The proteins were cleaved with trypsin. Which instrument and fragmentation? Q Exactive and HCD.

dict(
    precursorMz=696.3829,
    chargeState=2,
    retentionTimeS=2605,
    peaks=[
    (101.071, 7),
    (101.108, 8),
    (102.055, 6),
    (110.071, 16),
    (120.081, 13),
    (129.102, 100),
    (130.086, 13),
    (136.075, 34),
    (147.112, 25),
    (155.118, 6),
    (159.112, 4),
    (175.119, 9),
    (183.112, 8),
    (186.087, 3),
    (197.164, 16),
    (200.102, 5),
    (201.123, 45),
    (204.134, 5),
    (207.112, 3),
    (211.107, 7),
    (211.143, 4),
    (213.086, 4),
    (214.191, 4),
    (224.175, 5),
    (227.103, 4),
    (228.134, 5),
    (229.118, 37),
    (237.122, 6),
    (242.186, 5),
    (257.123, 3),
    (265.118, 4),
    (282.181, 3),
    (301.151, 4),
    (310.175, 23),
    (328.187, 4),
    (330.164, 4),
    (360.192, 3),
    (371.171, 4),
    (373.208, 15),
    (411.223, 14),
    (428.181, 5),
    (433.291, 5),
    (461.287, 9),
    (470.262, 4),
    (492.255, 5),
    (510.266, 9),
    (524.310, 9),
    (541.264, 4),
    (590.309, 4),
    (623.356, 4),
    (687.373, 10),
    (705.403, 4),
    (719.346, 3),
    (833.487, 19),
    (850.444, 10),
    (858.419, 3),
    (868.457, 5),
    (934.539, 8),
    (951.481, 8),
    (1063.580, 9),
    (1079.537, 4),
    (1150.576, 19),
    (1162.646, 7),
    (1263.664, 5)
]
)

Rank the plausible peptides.
KIAQTYYLTYK
Certainty: 99%
Competing matches: none found

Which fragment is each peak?
101.071 [imm Q], 101.108 [a1], 129.102 [y1-H2O], 130.086 [y1-NH3], 136.075 [imm Y], 147.112 [y1], 214.191 [a2], 224.175 [b2-H2O], 242.186 [b2], 301.151 [int AQT], 310.175 [y2], 411.223 [y3], 428.181 [int TYY], 524.310 [y4], 541.264 [int TYYL], 687.373 [y5], 705.403 [b6], 850.444 [y6], 868.457 [b7], 951.481 [y7], 1079.537 [y8], 1150.576 [y9], 1263.664 [y10]

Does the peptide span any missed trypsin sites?
The enzyme failed to cut after K1, giving a count of 1.